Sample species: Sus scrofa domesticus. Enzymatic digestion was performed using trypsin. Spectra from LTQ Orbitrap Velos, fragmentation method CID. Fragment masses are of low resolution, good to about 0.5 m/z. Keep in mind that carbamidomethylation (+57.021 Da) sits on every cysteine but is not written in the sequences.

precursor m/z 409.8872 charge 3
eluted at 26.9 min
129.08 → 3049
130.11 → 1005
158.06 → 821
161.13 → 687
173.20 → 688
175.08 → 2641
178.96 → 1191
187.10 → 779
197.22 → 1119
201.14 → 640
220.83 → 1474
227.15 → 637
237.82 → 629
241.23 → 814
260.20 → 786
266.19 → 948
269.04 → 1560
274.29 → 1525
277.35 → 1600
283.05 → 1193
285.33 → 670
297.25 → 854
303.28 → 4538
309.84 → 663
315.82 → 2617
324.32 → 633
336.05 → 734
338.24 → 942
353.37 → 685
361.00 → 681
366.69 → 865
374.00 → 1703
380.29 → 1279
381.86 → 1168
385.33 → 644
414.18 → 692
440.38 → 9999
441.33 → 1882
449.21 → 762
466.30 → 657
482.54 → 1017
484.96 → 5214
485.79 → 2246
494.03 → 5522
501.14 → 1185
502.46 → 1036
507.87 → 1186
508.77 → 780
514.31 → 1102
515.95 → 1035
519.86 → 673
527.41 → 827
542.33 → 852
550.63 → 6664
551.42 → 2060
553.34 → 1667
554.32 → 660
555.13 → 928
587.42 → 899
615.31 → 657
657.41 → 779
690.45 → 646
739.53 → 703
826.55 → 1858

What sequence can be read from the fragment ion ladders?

The precursor m/z of 409.8872 at charge 3+ translates to a neutral mass of 1226.640 Da.

y series from the C-terminal end, starting value H2O + H+ (19.018):
y1 175.08: +156.06 = R
y2 303.28: +128.20 = K/Q
y3 440.38: +137.10 = H
y4 553.34: +112.96 = L/I
y5 739.53: +186.19 = W
y6 826.55: +87.02 = S
Last y ion to MH+: 401.10 = an unread stretch

These singly charged ions give only part of the sequence: {401.10}SWLH(K/Q)R. Leu and Ile weigh the same, so both are written L.

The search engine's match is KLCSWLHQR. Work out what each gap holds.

KLC(+57.02) accounts for the 401.10 gap (calc. 401.210).
Whole peptide: calculated 1226.634 Da, measured 1226.640.

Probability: 0.99
Peak identities: 175.08 y1, 303.28 y2, 440.38 y3, 220.83 y3++, 553.34 y4, 277.35 y4++, 739.53 y5, 826.55 y6, 494.03 y7++, 550.63 y8++, 338.24 b5++, 527.41 b8++, 285.33 y2-H2O, 484.96 y7-H2O++, 385.33 b3-NH3, 657.41 b5-H2O, 441.33 y3 iso1, 554.32 y4 iso1